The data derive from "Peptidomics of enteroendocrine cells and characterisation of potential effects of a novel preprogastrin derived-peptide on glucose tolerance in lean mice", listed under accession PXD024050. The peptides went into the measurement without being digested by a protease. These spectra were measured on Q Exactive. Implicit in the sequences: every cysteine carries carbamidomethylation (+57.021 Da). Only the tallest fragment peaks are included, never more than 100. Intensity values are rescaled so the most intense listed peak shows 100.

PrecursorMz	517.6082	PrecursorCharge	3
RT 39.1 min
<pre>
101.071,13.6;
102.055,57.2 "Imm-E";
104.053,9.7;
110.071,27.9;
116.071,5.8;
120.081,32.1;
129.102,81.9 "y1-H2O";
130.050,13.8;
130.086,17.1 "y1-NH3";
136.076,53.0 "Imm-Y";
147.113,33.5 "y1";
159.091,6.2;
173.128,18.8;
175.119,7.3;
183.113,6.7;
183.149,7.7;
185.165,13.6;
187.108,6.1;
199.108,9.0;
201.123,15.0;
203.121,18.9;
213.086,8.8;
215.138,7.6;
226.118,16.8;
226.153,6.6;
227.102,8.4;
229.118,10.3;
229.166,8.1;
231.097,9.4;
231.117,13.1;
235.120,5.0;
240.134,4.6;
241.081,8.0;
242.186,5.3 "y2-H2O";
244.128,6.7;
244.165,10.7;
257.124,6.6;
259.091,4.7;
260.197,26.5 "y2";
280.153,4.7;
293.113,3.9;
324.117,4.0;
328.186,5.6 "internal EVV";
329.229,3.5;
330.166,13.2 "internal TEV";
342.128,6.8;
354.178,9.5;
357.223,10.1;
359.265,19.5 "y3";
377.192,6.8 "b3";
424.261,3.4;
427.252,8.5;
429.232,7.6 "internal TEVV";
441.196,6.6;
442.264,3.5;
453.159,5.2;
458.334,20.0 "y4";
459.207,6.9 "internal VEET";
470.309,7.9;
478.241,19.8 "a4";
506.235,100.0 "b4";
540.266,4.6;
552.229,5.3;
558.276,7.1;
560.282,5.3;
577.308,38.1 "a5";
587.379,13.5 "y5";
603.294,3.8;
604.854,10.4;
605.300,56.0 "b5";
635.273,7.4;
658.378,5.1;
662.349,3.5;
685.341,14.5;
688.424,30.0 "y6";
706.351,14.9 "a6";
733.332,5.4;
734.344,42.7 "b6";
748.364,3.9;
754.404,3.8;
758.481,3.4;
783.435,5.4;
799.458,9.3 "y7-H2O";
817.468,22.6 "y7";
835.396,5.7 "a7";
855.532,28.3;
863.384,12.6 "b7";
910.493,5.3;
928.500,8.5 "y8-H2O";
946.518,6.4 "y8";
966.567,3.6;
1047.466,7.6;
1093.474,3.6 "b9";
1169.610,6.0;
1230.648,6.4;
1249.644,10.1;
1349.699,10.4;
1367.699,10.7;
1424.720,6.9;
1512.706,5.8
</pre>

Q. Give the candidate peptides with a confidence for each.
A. GRYEVEETEVVIK
Match probability: 0.99
Runners-up: nothing close

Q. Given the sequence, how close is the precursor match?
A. The calculated value is m/z 517.6069, and the resulting error is +2.6 ppm.

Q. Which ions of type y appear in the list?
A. y1, y2, y3, y4, y5, y6, y7 and y8.

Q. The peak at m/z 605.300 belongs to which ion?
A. m/z 605.300 represents b5, namely the first 5 residues (GRYEV), charge 1+.